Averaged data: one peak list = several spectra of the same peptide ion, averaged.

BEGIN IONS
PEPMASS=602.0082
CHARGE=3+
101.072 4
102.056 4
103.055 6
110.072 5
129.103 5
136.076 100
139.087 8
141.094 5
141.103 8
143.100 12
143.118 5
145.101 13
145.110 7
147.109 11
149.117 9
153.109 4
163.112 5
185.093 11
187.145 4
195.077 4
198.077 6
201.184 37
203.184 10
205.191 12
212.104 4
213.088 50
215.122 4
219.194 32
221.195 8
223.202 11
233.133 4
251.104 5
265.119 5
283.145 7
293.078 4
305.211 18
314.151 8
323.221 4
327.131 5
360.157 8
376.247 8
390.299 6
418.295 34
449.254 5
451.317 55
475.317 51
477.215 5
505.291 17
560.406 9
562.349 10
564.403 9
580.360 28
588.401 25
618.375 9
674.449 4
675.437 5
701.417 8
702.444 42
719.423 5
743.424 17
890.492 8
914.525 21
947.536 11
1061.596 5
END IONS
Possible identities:
  (+304.21)-LGINPDFYEK(+304.21) (0.99)
Modifications: an iTRAQ 8-plex tag on the N-terminus and an iTRAQ 8-plex tag on K10 | Elemental formula: C70[13C]14H130N18[15N]2O23 | Calculated monoisotopic mass: 1803.0028 Da | Intensity explained: 59% | Cleavages seen: 8 of 9 | Taxon: Escherichia coli
Peak identities:
mz,ion
136.076,Y immonium
451.317,y1
475.317,b2
213.088,int(PD)
702.444,b4
418.295,b1
580.360,y2
588.401,b3
914.525,b6
305.211,tag ion
743.424,y3
185.093,int(PD-CO)
562.349,y2-H2O
560.406,a3
360.157,int(PDF)
890.492,y4
390.299,a1
1061.596,b7
327.131,int(NPD)
212.104,int(NP)
674.449,a4
102.056,E immonium

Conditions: Organism(s): Escherichia coli. The fragmentation method was HCD.